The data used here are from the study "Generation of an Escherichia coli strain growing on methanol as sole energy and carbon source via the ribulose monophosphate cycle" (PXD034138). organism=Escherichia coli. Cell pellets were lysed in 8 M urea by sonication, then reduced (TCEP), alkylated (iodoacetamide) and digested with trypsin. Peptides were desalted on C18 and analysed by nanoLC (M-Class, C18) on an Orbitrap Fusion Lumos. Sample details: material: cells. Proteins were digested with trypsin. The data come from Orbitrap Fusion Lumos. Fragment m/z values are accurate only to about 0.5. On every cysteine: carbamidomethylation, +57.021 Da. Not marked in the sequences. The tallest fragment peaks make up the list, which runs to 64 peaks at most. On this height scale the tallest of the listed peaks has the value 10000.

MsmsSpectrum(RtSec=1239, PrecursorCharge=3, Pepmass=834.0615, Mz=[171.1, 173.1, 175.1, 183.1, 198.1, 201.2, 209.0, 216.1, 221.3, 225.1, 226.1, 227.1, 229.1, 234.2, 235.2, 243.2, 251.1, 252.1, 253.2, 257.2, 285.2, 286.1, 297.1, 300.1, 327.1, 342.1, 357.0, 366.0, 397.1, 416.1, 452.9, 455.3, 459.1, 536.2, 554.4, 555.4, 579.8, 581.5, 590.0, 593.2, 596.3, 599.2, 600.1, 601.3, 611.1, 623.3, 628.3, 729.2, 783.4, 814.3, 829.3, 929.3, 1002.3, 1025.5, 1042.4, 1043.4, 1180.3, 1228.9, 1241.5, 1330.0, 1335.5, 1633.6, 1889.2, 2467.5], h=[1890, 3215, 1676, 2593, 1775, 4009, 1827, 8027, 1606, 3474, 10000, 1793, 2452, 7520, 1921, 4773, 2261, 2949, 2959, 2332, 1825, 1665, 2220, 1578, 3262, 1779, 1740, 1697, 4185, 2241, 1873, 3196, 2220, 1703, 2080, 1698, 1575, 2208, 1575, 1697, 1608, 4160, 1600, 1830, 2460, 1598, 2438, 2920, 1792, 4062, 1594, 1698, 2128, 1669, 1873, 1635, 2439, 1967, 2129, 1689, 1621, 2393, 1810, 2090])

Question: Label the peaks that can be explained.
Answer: 173.1 -> a2 | 183.1 -> b2-H2O | 201.2 -> b2 | 216.1 -> y2-H2O | 234.2 -> y2 | 297.1 -> b3-H2O | 300.1 -> y5++ | 397.1 -> y3 | 599.2 -> y5 | 600.1 -> y5 isotope | 628.3 -> b6 | 729.2 -> y12++ | 814.3 -> y7 | 829.3 -> y14++ | 1025.5 -> b10-H2O | 1042.4 -> y9

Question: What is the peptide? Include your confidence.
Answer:
#1 VTNKKGNTSLYDHNNNTSDYSK	near certain